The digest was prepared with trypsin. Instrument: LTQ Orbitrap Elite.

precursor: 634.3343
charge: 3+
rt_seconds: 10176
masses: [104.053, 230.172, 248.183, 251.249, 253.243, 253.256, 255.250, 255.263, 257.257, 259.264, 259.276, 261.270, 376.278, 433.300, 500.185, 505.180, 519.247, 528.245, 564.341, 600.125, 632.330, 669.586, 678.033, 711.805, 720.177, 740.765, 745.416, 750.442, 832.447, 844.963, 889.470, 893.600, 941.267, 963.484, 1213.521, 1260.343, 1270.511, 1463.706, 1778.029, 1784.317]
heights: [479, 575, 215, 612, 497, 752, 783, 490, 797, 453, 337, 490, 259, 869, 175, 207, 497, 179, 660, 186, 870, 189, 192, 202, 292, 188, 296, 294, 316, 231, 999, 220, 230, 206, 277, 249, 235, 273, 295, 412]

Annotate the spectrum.
b6 889.470; b3 632.330; y2 433.300; y3 564.341; intact tag 230.172; b2 519.247; imm M 104.053; b5 832.447; b4 745.416; y5 750.442; y1 376.278

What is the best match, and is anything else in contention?
(+229.16)-EC(+57.02)IISGMMSVMGK(+229.16), probability 99%

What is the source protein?
Rab GDP dissociation inhibitor (MGAL_10B006587, A0A8B6BG90), residues 16 to 28.

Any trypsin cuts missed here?
No site was missed.